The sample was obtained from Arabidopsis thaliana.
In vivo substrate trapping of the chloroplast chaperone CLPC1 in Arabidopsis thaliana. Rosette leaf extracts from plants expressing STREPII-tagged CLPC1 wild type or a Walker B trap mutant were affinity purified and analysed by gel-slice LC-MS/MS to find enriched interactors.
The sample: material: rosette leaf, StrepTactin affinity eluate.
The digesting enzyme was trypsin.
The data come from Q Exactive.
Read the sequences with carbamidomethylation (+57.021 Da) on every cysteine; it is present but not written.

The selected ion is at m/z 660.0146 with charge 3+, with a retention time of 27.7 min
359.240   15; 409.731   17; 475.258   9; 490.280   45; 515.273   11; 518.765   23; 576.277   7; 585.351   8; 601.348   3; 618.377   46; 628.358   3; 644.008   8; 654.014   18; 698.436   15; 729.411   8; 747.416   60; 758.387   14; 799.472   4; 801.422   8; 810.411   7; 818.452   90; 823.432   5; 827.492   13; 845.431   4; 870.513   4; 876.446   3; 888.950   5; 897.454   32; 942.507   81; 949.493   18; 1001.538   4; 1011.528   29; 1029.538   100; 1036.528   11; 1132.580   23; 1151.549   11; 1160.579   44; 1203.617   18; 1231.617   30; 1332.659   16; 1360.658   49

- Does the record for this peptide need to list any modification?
  None.

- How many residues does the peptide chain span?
  Peptide length = 17 residues.

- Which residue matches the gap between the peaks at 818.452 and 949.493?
  The residue mass of methionine (M) is 131.040, which matches the gap of 131.041.

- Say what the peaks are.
  359.24 -> y3 +LAR | 490.28 -> y4 +M | 618.38 -> y5 +K | 747.42 -> y6 +E | 818.45 -> y7 +A | 409.73 -> y7++ | 949.49 -> y8 +M | 1036.53 -> y9 +S | 518.77 -> y9++ | 1151.55 -> y10 +D | 576.28 -> y10++ | 897.45 -> y15++ | 585.35 -> b5 | 698.44 -> b6 +L | 942.51 -> b8 +ED | 1029.54 -> b9 +S | 515.27 -> b9++ | 1160.58 -> b10 +M | 1231.62 -> b11 +A | 1360.66 -> b12 +E | 601.35 -> y5-NH3 | 729.41 -> y6-H2O | 801.42 -> y7-NH3 | 888.95 -> y15-NH3++ | 1011.53 -> b9-H2O | 1001.54 -> a9 | 1132.58 -> a10 | 1203.62 -> a11 | 1332.66 -> a12 | 654.01 -> precursor-H2O+++

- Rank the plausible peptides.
  AIMRLLEDSMAEKMLAR, 0.99

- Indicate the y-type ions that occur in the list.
  y3, y4, y5, y6, y7, y8, y9, y10 and y15.

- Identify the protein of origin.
  Chaperone protein ClpC1, chloroplastic (CLPC1, Q9FI56), residues 871 to 887 (not unique: other genes encoding it, 1).

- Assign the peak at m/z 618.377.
  It is y5 at m/z 618.377: the last 5 residues (KMLAR), charge 1+.

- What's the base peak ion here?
  The signal at m/z 1029.538 is annotated b9: the first 9 residues (AIMRLLEDS), charge 1+.